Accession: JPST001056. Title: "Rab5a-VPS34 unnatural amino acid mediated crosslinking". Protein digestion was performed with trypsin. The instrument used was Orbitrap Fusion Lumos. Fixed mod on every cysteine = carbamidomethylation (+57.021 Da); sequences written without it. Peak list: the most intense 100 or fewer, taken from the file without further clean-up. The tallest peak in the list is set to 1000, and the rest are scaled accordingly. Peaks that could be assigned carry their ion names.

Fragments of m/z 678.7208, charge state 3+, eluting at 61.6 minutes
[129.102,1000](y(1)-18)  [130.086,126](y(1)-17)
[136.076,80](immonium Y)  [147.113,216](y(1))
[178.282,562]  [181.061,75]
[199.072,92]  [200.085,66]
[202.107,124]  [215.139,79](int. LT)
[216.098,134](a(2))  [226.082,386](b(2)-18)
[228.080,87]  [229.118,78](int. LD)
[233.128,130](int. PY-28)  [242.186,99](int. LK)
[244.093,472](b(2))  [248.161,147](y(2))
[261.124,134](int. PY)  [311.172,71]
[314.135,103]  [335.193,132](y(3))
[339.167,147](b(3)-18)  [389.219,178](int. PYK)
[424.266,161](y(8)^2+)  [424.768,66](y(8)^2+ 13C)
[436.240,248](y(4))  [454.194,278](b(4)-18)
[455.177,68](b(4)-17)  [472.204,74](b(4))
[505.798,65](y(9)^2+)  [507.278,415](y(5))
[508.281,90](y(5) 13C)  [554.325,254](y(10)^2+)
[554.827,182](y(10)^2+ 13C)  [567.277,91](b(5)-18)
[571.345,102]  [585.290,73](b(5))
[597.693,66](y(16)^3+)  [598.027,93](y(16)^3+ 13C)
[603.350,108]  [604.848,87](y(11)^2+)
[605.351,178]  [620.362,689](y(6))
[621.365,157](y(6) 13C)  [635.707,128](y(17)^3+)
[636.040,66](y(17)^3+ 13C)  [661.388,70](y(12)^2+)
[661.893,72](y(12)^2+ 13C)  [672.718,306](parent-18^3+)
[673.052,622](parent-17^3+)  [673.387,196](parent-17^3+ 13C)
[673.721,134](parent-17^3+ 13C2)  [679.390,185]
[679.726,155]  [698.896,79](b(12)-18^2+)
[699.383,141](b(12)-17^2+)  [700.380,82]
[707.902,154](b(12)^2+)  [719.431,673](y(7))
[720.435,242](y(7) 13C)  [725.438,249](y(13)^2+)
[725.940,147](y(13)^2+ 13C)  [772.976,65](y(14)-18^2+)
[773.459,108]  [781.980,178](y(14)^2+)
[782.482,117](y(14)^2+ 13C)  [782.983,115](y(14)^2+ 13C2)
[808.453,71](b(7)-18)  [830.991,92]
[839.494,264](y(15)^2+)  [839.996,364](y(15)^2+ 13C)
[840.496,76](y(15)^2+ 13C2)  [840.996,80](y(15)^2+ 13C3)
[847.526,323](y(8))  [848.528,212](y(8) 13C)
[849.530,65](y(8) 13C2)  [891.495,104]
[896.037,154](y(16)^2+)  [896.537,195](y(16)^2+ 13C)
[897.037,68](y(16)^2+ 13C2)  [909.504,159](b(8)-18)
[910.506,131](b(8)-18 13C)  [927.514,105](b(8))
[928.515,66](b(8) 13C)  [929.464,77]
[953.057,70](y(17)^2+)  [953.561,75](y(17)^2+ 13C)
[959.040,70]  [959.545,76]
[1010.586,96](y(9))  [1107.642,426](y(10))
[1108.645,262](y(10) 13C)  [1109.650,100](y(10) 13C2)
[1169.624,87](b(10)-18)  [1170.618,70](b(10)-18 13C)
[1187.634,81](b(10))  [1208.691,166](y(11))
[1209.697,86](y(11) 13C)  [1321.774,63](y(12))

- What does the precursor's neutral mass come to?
  A neutral mass of 2033.141 Da follows from (m/z − 1.00728) × 3.

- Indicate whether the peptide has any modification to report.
  No modifications to list.

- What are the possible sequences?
  ENLDLKLTPYKVLATSTK - 0.99